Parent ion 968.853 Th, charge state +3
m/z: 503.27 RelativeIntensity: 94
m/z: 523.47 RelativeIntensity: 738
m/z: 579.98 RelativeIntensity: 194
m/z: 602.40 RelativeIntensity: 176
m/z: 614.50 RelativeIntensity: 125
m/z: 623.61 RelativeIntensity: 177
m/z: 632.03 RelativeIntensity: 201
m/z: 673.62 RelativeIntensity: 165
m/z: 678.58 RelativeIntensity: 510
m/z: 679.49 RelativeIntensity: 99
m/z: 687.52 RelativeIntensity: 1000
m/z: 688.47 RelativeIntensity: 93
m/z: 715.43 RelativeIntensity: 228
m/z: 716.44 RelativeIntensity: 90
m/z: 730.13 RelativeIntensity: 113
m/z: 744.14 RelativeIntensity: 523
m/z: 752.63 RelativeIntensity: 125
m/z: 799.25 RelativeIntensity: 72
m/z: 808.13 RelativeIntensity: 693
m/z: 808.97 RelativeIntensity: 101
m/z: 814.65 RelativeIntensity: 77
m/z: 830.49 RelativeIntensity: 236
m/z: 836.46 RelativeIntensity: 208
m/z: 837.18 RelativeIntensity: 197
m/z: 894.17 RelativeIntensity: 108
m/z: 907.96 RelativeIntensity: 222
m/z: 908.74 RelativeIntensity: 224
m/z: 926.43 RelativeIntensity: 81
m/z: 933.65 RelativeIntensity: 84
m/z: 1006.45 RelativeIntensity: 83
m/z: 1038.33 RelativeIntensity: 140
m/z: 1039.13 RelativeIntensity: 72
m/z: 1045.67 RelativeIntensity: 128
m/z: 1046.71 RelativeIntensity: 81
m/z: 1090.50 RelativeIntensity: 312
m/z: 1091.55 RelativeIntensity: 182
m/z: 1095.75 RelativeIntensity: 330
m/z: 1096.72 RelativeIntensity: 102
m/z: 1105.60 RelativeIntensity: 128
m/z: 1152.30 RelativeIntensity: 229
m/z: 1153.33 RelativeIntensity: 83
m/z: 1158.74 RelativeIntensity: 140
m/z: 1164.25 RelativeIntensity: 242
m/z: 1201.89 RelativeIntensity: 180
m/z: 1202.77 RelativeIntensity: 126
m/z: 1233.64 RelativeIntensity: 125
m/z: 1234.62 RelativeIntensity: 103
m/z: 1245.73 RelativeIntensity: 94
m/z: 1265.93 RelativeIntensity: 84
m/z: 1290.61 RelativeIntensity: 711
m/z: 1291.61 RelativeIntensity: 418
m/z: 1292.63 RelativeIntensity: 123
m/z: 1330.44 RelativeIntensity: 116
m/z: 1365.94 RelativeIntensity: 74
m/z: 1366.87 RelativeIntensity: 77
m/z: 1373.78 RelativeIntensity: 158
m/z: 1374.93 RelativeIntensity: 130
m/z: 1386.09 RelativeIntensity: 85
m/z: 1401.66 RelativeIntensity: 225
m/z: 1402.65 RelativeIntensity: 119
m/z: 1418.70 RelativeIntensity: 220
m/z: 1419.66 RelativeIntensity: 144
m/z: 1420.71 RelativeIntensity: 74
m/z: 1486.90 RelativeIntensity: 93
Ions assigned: 503.27 = y(4), 523.47 = b(5)++, 579.98 = b(6)++, 602.40 = y(5), 623.61 = b(7)++, 687.52 = b(8)++, 715.43 = y(6), 716.44 = y(6) iso1, 744.14 = b(9)++, 799.25 = b(10)-H2O++, 808.13 = b(10)++, 830.49 = y(7), 836.46 = b(11)++, 907.96 = b(12)++, 1038.33 = b(14)++ or y(18)++, 1045.67 = b(5), 1046.71 = b(5) iso1, 1090.50 = y(9), 1091.55 = y(9) iso1, 1095.75 = b(15)++, 1152.30 = b(16)++, 1158.74 = b(6), 1201.89 = b(17)++, 1233.64 = y(10), 1234.62 = y(10) iso1, 1245.73 = b(7), 1265.93 = b(18)++, 1290.61 = y(11), 1291.61 = y(11) iso1, 1330.44 = b(19)++, 1365.94 = b(20)++, 1373.78 = b(8), 1374.93 = b(8) iso1, 1401.66 = y(12)-NH3, 1402.65 = y(12)-NH3 iso1, 1418.70 = y(12), 1419.66 = y(12) iso1, 1486.90 = b(9)
Putative IDs:
- [+229.1629]-K[+229.1629]LETDISQIQGE[+14.0157]MEDIVQEAR | 90%
Chemical formula: C118[13C]8H212N30[15N]2O43S | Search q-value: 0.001 | Neutral mass: 2903.537 Da

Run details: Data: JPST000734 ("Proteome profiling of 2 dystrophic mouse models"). Sample from Mus musculus. Experimental condition: strain: C57BL/6 background; material: tibialis anterior muscle; health: mixed: healthy and Duchenne muscular dystrophy models; time: 16 weeks of age; multiplexed genotypes: wild type, mdx, mdx52 (3 mice each). The digestion used trypsin. Fragmentation by CID; spectra measured on Q Exactive. Fragment masses are of low resolution, good to about 0.5 m/z.